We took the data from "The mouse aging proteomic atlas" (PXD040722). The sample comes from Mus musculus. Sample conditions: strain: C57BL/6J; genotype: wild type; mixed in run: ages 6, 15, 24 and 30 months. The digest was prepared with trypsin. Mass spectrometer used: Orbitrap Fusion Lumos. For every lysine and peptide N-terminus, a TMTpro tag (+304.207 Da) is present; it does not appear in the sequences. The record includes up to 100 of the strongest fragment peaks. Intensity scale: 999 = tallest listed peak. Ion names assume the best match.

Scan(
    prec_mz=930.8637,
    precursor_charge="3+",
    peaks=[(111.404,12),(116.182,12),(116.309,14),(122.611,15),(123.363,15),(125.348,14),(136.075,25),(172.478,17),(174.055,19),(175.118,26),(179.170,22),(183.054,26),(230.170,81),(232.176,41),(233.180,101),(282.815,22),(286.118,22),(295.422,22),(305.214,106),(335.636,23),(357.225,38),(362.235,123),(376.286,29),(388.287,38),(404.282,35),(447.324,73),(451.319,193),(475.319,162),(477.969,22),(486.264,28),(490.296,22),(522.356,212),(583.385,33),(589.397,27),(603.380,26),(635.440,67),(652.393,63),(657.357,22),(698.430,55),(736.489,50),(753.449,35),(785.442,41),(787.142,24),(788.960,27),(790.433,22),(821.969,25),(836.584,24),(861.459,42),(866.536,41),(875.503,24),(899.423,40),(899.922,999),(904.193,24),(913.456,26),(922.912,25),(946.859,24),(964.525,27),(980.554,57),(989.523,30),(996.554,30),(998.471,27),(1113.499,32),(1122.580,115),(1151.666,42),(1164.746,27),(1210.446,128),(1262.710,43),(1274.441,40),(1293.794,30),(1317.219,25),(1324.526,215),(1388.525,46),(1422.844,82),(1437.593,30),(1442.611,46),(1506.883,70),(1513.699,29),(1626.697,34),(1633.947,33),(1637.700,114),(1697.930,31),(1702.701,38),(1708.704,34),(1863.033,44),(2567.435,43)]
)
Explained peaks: 451.319 is y1 +K, 522.356 is y2 +A, 635.440 is y3 +I, 736.489 is y4 +T, 980.554 is y6 +DE, 404.282 is b1 +V, 836.584 is b2 +K, 1293.794 is b6, 1422.844 is b7 +E, 785.442 is b8 2+ +M(+15.99), 1697.930 is b10 +AG, 1633.947 is b10-CH4SO, 376.286 is a1, 305.214 is intact tag
Putative IDs:
1. VKNLTEEM(+15.99)AGLDETIAK (0.99)
Mods: oxidation on M8 | Molecular formula: C103[13C]21H211N23[15N]6O39S | Calculated mass: 2789.5666 Da | Precursor mass error: +0.9 ppm | Matched intensity: 20% | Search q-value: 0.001 | Order not shown by the fragments: N3-E6, A9-G10, D12-E13